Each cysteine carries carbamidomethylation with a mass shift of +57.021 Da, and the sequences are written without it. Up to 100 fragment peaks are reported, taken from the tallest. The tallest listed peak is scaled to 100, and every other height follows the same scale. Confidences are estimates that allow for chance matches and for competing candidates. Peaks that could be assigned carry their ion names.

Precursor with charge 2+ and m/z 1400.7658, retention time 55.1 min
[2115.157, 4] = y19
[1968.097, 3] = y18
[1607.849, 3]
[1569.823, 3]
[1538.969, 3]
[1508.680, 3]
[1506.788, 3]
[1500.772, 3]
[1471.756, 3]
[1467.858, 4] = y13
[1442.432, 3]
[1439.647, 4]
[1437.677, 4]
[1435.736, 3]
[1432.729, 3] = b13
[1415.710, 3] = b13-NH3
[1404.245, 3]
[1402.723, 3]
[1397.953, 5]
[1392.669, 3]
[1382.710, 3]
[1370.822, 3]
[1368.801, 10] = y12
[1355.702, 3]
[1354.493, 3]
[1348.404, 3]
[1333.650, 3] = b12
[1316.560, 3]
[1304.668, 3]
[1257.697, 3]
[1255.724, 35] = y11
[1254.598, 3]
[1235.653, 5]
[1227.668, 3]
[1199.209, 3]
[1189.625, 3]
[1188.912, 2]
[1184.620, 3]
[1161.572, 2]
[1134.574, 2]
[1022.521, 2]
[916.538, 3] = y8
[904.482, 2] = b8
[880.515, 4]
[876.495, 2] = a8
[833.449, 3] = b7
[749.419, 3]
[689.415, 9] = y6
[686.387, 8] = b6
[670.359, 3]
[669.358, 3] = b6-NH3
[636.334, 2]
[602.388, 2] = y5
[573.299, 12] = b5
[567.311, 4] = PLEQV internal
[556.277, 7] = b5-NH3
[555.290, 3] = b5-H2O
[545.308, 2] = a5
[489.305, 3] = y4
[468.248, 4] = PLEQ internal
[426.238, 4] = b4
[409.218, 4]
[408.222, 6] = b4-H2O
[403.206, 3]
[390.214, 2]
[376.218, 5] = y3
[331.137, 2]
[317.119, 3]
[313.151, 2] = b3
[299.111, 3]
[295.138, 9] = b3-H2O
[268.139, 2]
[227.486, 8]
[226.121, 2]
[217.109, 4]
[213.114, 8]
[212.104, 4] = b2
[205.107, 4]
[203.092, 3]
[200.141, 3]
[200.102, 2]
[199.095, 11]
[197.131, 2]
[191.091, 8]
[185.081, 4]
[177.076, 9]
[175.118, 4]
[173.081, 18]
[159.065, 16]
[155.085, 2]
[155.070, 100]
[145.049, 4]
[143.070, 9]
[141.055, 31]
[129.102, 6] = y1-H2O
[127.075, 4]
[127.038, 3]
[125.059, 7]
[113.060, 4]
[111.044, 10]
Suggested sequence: NPTLFIFAENDAVIPLEQVSLLTQK
Posterior probability: 99%
PTMs: none; Molecular formula: C129H206N30O39; Theoretical neutral mass: 2799.5058 Da; Explained intensity: 29%; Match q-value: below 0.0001; Protein: Carboxymethylenebutenolidase homolog (CMBL, A0AAA9S4I6); Position in protein: 190-214; Observed mass: 2799.517 Da; Residues whose order the peaks leave open: N1-P2, E9-A12, P15-E17, Q18-V19, T23-K25

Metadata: Sample source (organism): Bos taurus. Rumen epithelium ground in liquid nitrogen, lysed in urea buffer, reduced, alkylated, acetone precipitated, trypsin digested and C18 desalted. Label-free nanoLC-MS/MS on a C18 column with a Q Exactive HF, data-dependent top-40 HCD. Sample details: strain: Holstein; material: rumen epithelium. For digestion, trypsin was used. Data were collected with HCD fragmentation on Q Exactive HF.